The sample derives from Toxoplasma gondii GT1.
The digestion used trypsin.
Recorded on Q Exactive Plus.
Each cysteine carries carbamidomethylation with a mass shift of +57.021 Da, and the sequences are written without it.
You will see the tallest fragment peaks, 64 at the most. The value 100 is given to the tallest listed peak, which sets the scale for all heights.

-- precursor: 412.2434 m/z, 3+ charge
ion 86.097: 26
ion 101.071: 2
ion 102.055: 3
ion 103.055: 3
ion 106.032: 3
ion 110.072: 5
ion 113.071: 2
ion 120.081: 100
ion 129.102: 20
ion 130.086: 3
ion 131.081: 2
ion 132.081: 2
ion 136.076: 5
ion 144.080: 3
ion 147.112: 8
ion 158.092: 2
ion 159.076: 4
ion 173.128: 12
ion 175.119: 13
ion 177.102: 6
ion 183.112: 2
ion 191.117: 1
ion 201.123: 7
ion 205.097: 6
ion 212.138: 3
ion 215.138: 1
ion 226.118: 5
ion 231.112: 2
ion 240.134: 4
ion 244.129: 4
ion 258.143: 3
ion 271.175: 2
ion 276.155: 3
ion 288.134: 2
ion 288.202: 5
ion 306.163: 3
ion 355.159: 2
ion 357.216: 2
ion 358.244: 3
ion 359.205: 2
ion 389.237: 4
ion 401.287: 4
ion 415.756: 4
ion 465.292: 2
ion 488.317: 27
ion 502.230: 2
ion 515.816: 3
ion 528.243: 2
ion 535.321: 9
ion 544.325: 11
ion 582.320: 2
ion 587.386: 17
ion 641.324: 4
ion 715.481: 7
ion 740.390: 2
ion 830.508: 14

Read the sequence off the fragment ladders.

The precursor appears at m/z 412.2434 with charge 3+; its neutral mass is 1233.708 Da.

y series, C-terminal end first, starting from the mass of water plus a proton (19.018):
y1 175.119: +156.101 = R
y2 288.202: +113.083 = L/I
y3 401.287: +113.085 = L/I
y4 488.317: +87.030 = S
y5 587.386: +99.069 = V
y6 715.481: +128.095 = K
y7 830.508: +115.027 = D
MH+ - last y ion: 404.21 = a gap of unknown composition

Reading, N- to C-terminus: <404.21>DKVSLLR (unresolved stretches are given as masses). L stands for leucine or isoleucine, which have the same mass.

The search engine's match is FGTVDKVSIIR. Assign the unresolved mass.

Gap 404.21 -> FGTV (404.206)
Total: 1233.708 Da calculated, 1233.708 Da from the precursor.

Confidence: secure, 99%
Fragment matches: 175.119: y1, 288.202: y2, 401.287: y3, 488.317: y4, 587.386: y5, 715.481: y6, 358.244: y6++, 830.508: y7, 415.756: y7++, 465.292: y8++, 515.816: y9++, 544.325: y10++, 205.097: b2, 158.092: y1-NH3, 271.175: y2-NH3, 535.321: y10-H2O++, 288.134: b3-H2O, 502.230: b5-H2O, 177.102: a2, 131.081: internal-GT-CO, 159.076: internal-GT, 173.128: internal-TV-CO, 183.112: internal-TV-H2O, 201.123: internal-TV, 240.134: internal-GTV-H2O, 244.129: internal-DK, 258.143: internal-GTV, 86.097: immonium L/I, 120.081: immonium F